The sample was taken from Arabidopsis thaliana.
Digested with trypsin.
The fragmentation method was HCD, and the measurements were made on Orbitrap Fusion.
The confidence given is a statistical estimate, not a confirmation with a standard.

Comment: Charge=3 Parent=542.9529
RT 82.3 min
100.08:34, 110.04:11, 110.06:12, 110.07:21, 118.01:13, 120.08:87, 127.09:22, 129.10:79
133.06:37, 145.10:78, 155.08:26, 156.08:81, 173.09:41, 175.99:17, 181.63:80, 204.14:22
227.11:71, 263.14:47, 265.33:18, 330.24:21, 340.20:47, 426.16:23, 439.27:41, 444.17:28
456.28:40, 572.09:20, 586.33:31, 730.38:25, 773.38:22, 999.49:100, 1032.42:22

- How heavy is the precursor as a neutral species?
  From (m/z − 1.00728) × 3 we get 1625.837 Da.

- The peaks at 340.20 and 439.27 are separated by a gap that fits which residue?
  The match is valine (V): gap 99.07, residue mass 99.07.

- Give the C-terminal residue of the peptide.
  H, histidine.

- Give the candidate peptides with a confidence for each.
  ATDVKLPDGGSFVIAH
Confidence: very high, 99%

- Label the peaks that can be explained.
  156.08 y1
227.11 y2
340.20 y3
439.27 y4
586.33 y5
730.38 y7
999.49 y10
173.09 b2
155.08 b2-H2O
145.10 a2
456.28 internal DVKL
110.07 immonium H
120.08 immonium F

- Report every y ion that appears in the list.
  y1, y2, y3, y4, y5, y7 and y10.